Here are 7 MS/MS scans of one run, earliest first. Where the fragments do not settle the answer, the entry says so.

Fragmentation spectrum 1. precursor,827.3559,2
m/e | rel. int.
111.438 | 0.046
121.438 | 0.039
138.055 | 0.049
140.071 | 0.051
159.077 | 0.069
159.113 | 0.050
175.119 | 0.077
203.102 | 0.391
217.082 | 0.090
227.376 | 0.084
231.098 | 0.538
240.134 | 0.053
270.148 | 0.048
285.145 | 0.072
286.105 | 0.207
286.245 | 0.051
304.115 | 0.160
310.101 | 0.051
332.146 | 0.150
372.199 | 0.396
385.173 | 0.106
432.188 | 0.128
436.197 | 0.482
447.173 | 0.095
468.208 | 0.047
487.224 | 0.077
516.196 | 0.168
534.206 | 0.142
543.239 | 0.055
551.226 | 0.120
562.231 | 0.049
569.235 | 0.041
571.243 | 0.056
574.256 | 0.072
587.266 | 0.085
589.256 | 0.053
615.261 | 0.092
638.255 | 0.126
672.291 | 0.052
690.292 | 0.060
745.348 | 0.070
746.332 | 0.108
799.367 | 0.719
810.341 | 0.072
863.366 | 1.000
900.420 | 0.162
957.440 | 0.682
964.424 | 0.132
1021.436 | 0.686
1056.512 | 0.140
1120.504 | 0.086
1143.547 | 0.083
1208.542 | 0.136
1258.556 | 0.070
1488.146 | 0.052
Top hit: TETDSVGTPQSN(deam)GGM(ox)R
Assignment confidence: secure, 99%
Formula: C63H104N20O30S; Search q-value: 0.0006
Marked peaks:
159.077: internal-GT
175.119: y1
203.102: a2
217.082: internal-TD
231.098: b2
286.105: internal-TDS-H2O
304.115: internal-TDS
332.146: b3
372.199: y4-CH4SO
432.188: y8++
436.197: y4
447.173: b4
487.224: y5-CH4SO
516.196: b5-H2O
534.206: b5
551.226: y5
574.256: y6-CH4SO
615.261: b6-H2O
638.255: y6
672.291: b7-H2O
690.292: b7
799.367: y8-CH4SO
863.366: y8
900.420: y9-CH4SO
957.440: y10-CH4SO
964.424: y9
1021.436: y10
1056.512: y11-CH4SO
1120.504: y11
1143.547: y12-CH4SO

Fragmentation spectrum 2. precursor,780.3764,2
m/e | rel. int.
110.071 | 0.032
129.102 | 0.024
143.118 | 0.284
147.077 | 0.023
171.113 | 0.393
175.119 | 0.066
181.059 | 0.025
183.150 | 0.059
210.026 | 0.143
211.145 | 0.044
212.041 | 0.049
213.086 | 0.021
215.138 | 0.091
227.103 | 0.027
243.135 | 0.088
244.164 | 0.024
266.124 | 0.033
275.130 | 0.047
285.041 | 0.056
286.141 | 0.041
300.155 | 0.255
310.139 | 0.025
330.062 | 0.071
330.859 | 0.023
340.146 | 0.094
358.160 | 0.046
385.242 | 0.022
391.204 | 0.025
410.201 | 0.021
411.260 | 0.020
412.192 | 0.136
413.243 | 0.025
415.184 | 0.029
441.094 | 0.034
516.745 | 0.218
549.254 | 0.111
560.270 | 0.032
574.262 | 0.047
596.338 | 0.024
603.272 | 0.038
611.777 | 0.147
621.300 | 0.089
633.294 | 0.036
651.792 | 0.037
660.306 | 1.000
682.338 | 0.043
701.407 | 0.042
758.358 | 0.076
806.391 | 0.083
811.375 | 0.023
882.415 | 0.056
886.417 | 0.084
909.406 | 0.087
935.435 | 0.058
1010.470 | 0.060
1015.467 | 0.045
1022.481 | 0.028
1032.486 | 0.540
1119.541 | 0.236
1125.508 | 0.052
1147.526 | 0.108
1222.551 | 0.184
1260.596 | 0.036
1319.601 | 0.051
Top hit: GLELDPEGSLHHQQ
Assignment confidence: secure, 99%
Formula: C66H102N20O24; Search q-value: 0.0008
Marked peaks:
110.071: immonium H
143.118: a2
147.077: y1
171.113: b2
213.086: internal-DP
215.138: internal-LE-CO
227.103: internal-PE
243.135: internal-LE
266.124: internal-HQ
275.130: y2
300.155: b3
358.160: internal-ELD
385.242: a4
412.192: y3
413.243: b4
516.745: y9++
549.254: y4
574.262: y10++
621.300: internal-PEGSLH
806.391: y7
811.375: b8
935.435: y8
1015.467: y9-NH3
1032.486: y9
1147.526: y10
1260.596: y11

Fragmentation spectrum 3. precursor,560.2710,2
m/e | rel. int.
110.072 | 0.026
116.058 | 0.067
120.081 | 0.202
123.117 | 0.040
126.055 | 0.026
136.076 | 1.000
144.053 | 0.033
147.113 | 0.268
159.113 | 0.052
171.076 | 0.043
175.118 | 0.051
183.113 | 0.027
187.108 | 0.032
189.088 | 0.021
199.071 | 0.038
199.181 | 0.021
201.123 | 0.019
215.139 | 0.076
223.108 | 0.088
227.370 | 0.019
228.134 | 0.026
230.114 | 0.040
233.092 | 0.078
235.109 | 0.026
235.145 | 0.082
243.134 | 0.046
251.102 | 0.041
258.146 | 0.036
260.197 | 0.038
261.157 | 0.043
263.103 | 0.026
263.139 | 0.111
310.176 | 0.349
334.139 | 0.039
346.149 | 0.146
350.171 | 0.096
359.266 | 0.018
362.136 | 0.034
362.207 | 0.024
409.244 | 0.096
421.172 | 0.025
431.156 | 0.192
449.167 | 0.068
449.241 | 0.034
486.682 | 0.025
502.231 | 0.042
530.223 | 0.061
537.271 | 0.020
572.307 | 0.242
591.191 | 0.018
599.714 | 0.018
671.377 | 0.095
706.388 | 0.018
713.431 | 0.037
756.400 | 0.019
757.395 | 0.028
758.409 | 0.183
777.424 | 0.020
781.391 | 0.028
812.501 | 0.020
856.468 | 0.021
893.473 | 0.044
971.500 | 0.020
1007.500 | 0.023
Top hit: E(-h2o)SYSVYVYK
Assignment confidence: uncertain, 45%
Other candidates: ES(-h2o)YSVYVYK [uncertain, 40%]
Marked peaks (best match):
136.076: immonium Y
147.113: y1
159.113: internal-SV-CO
171.076: a2
187.108: internal-SV
199.071: b2
223.108: internal-SY-CO
233.092: internal-SY-H2O
235.145: internal-VY-CO
251.102: internal-SY
263.139: internal-VY
310.176: y2
334.139: a3
350.171: internal-YSV
362.136: b3
362.207: internal-VYV
409.244: y3
421.172: a4
431.156: b4-H2O
449.167: b4
449.241: internal-SVYV
530.223: b5-H2O
572.307: y4
671.377: y5
758.409: y6

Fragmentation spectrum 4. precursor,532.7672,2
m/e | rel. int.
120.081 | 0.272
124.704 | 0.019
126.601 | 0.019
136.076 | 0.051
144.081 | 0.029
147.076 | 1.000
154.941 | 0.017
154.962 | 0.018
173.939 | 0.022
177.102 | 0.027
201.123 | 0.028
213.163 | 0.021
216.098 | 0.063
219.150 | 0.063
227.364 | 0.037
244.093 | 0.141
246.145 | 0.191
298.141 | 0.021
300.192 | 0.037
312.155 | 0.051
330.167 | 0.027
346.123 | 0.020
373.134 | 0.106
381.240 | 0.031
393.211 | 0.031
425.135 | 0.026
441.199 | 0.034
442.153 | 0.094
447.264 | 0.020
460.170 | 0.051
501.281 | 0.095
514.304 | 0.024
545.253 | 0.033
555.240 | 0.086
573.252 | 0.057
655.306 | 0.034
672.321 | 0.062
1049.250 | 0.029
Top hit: NEESLVFVQ
Assignment confidence: secure, 99%
Formula: C47H73N11O17; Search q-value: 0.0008
Marked peaks:
120.081: immonium F
147.076: y1
201.123: internal-SL
216.098: a2
244.093: b2
246.145: y2
300.192: internal-SLV
312.155: internal-ESL-H2O
330.167: internal-ESL
346.123: internal-EES
373.134: b3
393.211: y3
442.153: b4-H2O
460.170: b4
545.253: a5
555.240: b5-H2O
573.252: b5
672.321: b6

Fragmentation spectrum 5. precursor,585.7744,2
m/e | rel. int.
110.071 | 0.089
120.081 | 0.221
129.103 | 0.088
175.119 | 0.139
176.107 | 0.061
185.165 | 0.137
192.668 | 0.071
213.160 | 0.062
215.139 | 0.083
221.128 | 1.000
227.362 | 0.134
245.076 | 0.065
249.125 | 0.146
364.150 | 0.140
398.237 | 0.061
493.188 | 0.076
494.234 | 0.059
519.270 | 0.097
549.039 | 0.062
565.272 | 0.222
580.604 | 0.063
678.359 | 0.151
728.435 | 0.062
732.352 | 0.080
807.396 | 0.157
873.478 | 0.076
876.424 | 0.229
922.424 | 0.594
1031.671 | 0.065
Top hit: TFDEIAS(fo)GFR
Assignment confidence: probable, 85%
Other candidates: anything else [outside chance, 15%]
Formula: C52H75N13O18; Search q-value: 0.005
Marked peaks:
120.081: immonium F
175.119: y1
221.128: a2
245.076: internal-DE
249.125: b2
364.150: b3
493.188: b4
494.234: y4
565.272: y5
678.359: y6
807.396: y7
922.424: y8

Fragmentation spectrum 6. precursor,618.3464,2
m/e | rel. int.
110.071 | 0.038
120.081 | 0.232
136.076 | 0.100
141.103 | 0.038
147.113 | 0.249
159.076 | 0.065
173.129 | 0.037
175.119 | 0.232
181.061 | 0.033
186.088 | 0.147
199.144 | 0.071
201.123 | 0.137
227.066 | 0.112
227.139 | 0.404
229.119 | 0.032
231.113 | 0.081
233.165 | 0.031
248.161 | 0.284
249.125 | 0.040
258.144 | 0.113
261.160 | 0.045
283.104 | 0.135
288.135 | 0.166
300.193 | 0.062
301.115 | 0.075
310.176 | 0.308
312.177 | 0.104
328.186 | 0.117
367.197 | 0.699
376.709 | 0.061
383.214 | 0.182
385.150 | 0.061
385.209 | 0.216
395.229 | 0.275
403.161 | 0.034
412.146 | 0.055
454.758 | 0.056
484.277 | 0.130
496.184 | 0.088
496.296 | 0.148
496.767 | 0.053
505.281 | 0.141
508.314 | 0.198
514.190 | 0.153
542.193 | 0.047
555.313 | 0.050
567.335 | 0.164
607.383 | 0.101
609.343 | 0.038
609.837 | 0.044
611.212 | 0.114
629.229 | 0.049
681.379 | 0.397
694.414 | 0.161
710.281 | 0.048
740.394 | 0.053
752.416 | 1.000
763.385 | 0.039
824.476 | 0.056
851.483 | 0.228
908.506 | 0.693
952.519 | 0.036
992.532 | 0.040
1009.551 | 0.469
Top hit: (fo)-VVTGVANALAHR
Assignment confidence: probable, 85%
Other candidates: anything else [outside chance, 15%]
Formula: C53H90N18O16; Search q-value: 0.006
Marked peaks:
110.071: immonium H
159.076: internal-TG
173.129: internal-VT-CO
175.119: y1
186.088: internal-AN
199.144: a2
201.123: internal-VT
227.139: b2
258.144: internal-VTG
300.193: a3
310.176: b3-H2O
312.177: y2
328.186: b3
367.197: b4-H2O
376.709: y7++
383.214: y3
385.209: b4
454.758: y9++
484.277: b5
496.296: y4
496.767: y10-NH3++
505.281: y10++
555.313: b6
567.335: y5
609.343: prec-H2O++
609.837: prec-NH3++
681.379: y6
740.394: b8
752.416: y7
851.483: y8
908.506: y9
992.532: y10-NH3
1009.551: y10

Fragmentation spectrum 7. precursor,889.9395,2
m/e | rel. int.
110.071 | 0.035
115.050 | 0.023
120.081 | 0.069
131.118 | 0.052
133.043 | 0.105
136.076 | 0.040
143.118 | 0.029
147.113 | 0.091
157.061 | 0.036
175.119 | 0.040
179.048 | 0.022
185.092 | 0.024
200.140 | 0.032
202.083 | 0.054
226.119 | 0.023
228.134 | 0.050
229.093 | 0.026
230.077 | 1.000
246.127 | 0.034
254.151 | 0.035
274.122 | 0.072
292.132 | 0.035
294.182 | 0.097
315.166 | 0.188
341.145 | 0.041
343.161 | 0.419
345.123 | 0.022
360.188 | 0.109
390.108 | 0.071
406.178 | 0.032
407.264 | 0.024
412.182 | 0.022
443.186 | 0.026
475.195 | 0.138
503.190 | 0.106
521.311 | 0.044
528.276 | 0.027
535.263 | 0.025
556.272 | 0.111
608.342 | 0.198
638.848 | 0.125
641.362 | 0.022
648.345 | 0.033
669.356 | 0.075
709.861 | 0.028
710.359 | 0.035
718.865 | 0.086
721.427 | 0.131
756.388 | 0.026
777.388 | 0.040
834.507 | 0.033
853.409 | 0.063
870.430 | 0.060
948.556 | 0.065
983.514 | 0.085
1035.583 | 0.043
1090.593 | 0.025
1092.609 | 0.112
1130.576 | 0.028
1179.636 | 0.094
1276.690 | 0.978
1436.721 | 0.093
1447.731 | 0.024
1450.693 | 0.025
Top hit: NN(deam)LC(cam)PSGSNIISNLFK
Assignment confidence: uncertain, 50%
Other candidates: N(deam)NLC(cam)PSGSNIISNLFK [uncertain, 50%]
Marked peaks (best match):
120.081: immonium F
133.043: immonium C(cam)
147.113: y1
185.092: internal-PS
200.140: internal-NI-CO
202.083: a2
228.134: internal-NI
230.077: b2
246.127: internal-LC(cam)-CO
274.122: internal-LC(cam)
294.182: y2
315.166: a3
343.161: b3
345.123: internal-C(cam)PS
407.264: y3
443.186: internal-PSGSN
475.195: a4
503.190: b4
521.311: y4
556.272: internal-PSGSNI
608.342: y5
638.848: y12++
709.861: y13-H2O++
710.359: y13-H2O++ isotope
718.865: y13++
721.427: y6
834.507: y7
948.556: y8
1035.583: y9
1092.609: y10
1179.636: y11
1276.690: y12
1436.721: y13

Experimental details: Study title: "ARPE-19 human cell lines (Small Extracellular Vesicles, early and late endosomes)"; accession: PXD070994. Organism: Homo sapiens. The study asks how LAMP2A, whose levels decline with aging, affects endosomal maturation, the protein content of endosomes and the exosome pathway in retinal pigment epithelial cells. Wild-type and knockout ARPE-19 cells were compared by label-free proteomics of small extracellular vesicles, early endosomes and late endosomes. Experimental condition: strain: ARPE-19; material: small extracellular vesicles. Peptides were generated by digestion with trypsin. Run on Q Exactive HF.